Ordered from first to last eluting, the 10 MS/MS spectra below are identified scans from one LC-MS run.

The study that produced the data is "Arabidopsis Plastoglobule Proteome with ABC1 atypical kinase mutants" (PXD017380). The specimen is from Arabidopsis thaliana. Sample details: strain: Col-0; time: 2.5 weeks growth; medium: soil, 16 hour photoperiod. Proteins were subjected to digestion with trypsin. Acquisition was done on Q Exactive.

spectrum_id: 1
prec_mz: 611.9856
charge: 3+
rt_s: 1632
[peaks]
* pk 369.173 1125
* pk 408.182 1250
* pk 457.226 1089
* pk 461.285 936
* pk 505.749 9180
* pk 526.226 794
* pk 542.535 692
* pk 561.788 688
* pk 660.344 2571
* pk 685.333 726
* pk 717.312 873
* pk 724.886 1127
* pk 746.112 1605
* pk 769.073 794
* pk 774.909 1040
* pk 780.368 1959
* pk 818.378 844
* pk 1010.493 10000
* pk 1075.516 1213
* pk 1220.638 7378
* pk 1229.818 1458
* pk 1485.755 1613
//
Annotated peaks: 369.173 (b4-H2O); 457.226 (y8++); 505.749 (y9++); 660.344 (y12++); 774.909 (y15++); 1010.493 (y9); 1220.638 (y11)
Call: EGVTGAVPIPHADEGKEK, 0.90
Chemical formula: C79H128N22O28
Mass error: +4.4 ppm
Backbone bonds with an ion: 5 of 17

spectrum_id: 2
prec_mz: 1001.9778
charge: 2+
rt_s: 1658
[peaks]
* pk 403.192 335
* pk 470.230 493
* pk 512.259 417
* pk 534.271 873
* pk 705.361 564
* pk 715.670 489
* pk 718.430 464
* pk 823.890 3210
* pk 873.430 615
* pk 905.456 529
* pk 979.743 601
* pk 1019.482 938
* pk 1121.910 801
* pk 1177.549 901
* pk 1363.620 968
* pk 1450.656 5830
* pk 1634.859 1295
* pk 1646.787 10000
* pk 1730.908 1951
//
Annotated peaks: 470.230 (internal PVSGE); 534.271 (y5); 823.890 (y17++); 873.430 (y18++); 905.456 (y9); 1019.482 (y10); 1177.549 (y12); 1363.620 (y14); 1450.656 (y15); 1646.787 (y17)
Call: EQVPVSGESANNSGLSNTGR, 0.90
Chemical formula: C79H131N27O34
Mass error: +2.9 ppm
Backbone bonds with an ion: 8 of 19
Protein match: Small ribosomal subunit protein uS11m (NFD3, Q8VZT8)

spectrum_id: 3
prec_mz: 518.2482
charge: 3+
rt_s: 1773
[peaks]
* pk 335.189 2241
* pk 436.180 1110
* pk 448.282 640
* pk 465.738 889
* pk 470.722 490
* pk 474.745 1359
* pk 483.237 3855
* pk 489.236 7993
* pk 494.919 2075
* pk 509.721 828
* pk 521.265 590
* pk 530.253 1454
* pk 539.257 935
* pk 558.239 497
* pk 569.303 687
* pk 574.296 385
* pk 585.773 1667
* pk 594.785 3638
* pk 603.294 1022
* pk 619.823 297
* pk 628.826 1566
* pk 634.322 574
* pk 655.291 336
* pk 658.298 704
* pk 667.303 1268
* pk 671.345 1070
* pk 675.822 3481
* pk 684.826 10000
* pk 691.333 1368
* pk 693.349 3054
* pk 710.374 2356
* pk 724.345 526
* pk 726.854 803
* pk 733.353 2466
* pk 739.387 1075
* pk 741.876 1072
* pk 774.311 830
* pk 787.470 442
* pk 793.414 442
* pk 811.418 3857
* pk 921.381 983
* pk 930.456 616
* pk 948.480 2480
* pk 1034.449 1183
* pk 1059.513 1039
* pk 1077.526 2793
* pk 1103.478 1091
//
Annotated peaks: 335.189 (y3); 448.282 (y4); 465.738 (y8-H2O++); 474.745 (y8++); 489.236 (y12+++); 530.253 (y9-H2O++); 539.257 (y9++); 594.785 (y10-NH3++); 603.294 (y10++); 675.822 (y11-H2O++); 684.826 (y11++); 693.349 (y6-NH3); 710.374 (y6); 724.345 (y12-H2O++); 733.353 (y12++); 793.414 (y7-H2O); 811.418 (y7); 930.456 (y8-H2O); 948.480 (y8); 1059.513 (y9-H2O); 1077.526 (y9)
Call: SPYQEHTDFLSTK, 0.99
Chemical formula: C69H101N17O24
Mass error: +1.4 ppm
Backbone bonds with an ion: 9 of 12

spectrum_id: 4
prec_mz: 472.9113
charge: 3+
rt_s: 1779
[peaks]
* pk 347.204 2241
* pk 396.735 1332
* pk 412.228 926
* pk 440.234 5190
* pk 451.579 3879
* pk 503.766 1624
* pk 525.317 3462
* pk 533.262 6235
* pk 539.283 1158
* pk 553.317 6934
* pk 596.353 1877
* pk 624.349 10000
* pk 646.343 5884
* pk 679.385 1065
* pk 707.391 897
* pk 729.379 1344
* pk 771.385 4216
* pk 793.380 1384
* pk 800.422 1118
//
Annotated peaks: 451.579 (prec-CH4SO+++); 525.317 (a5); 533.262 (y5); 553.317 (b5); 596.353 (a6); 624.349 (b6); 646.343 (y6); 707.391 (b7-CH4SO); 729.379 (y7-CH4SO); 771.385 (b7); 793.380 (y7); 800.422 (y8-CH4SO)
Call: DRPAIAM(+15.99)IADAEK, 0.90
Chemical formula: C59H101N17O21S
Mass error: +3.0 ppm
Backbone bonds with an ion: 4 of 12

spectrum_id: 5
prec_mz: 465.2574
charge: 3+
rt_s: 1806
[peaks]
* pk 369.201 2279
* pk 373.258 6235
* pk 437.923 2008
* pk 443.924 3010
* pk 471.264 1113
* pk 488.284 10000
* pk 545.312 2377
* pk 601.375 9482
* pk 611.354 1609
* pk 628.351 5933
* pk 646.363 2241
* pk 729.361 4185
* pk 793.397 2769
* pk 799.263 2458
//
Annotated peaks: 373.258 (y3); 443.924 (prec-CH4SO+++); 488.284 (y4); 545.312 (b5); 601.375 (y5); 628.351 (b6-H2O); 646.363 (b6); 793.397 (b7)
Call: KLM(+15.99)GVTM(+15.99)LDVVR, 0.90
Chemical formula: C59H108N16O18S2
Mass error: +2.5 ppm
Backbone bonds with an ion: 5 of 11

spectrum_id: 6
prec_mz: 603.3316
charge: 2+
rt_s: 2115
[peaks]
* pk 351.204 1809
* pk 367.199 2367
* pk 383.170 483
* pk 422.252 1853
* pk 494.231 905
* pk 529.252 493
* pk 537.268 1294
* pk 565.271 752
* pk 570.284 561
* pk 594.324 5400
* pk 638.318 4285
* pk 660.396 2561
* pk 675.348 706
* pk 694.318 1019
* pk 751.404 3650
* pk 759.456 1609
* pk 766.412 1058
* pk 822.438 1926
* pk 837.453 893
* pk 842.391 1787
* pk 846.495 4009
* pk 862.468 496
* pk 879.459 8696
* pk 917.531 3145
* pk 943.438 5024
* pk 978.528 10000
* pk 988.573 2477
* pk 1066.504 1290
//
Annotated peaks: 351.204 (y3); 367.199 (b4-NH3); 537.268 (y5); 594.324 (prec-H2O++); 638.318 (y6); 751.404 (y7); 766.412 (b8-H2O); 822.438 (y8); 837.453 (b9-H2O); 879.459 (y9); 978.528 (y10)
Call: QVVGAITDAFGK, 0.99
Chemical formula: C54H88N14O17
Mass error: +2.9 ppm
Backbone bonds with an ion: 7 of 11

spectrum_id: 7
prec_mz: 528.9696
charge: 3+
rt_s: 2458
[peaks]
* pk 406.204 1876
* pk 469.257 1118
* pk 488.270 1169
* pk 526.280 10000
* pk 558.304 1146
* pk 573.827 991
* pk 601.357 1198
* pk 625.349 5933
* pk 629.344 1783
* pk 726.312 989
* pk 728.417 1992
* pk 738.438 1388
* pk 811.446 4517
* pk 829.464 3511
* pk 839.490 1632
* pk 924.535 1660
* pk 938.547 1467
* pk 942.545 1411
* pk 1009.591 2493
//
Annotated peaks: 469.257 (y3); 526.280 (y4); 558.304 (b5-H2O); 573.827 (y10++); 625.349 (y5); 629.344 (b6-H2O); 728.417 (y13++); 738.438 (y6); 829.464 (b8-H2O); 839.490 (y7); 938.547 (y8); 942.545 (b9-H2O); 1009.591 (y9)
Call: EVLPHAVTLVGFFR, 0.99
Chemical formula: C76H117N19O18
Mass error: +2.9 ppm
Backbone bonds with an ion: 9 of 13

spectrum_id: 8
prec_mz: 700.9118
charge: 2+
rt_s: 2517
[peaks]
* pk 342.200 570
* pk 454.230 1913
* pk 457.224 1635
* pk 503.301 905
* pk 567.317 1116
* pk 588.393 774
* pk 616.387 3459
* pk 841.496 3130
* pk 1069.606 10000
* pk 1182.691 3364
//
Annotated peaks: 454.230 (internal PGAID); 503.301 (b4); 567.317 (internal PGAIDI); 588.393 (a5); 616.387 (b5); 841.496 (b8); 1069.606 (b10); 1182.691 (b11)
Call: KFQVLPGAIDIIS, 0.90
Chemical formula: C66H109N15O18
Mass error: +1.1 ppm
Backbone bonds with an ion: 5 of 12
Protein match: Sphingoid long-chain bases kinase 2, mitochondrial (LCKB2, O82359)

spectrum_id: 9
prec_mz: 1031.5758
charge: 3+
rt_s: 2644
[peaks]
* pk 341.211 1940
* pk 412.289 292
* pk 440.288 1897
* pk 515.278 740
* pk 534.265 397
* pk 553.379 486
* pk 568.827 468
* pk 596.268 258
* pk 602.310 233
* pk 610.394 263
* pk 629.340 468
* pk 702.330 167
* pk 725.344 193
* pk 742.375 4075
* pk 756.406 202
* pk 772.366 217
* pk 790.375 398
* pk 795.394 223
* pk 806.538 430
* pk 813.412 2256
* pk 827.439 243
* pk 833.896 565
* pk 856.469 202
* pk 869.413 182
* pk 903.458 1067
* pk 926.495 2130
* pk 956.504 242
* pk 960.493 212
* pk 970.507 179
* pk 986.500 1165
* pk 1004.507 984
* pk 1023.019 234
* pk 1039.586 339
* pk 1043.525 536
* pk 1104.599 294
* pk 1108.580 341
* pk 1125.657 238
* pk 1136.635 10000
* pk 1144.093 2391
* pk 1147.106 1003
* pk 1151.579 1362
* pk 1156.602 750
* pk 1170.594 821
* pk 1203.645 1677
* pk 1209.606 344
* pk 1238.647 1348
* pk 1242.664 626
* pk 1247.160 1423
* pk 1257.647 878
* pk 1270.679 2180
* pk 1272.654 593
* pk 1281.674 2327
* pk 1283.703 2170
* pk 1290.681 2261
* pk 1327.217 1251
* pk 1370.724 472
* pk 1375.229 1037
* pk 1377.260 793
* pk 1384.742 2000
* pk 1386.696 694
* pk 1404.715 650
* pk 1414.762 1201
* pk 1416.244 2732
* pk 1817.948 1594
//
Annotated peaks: 440.288 (b4); 553.379 (b5); 568.827 (y11++); 596.268 (internal PDPATN); 610.394 (b6); 725.344 (y7-NH3); 742.375 (y7); 795.394 (y8-H2O); 813.412 (y8); 926.495 (y9); 1039.586 (y10); 1136.635 (y11); 1144.093 (y21++); 1270.679 (y24++); 1283.703 (y12); 1327.217 (y25++); 1384.742 (y13)
Call: NILVIGPVPGQKYSEITFPILAPDPATNK, 0.90
Chemical formula: C144H230N34O41
Mass error: +3.2 ppm
Backbone bonds with an ion: 11 of 28

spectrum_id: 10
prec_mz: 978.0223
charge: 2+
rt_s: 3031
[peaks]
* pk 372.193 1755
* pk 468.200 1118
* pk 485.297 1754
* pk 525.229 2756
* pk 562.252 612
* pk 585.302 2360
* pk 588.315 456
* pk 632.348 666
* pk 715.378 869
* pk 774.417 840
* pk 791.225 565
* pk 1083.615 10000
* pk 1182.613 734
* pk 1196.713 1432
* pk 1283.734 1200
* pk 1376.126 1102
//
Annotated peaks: 468.200 (b4); 525.229 (b5); 562.252 (y5); 774.417 (y7); 1083.615 (y10); 1196.713 (y11); 1283.734 (y12)
Call: (-17.03)-QDLQGFSIPVILVENSGR, 0.90
Chemical formula: C87H139N23O28
Mass error: +7.2 ppm
Backbone bonds with an ion: 7 of 17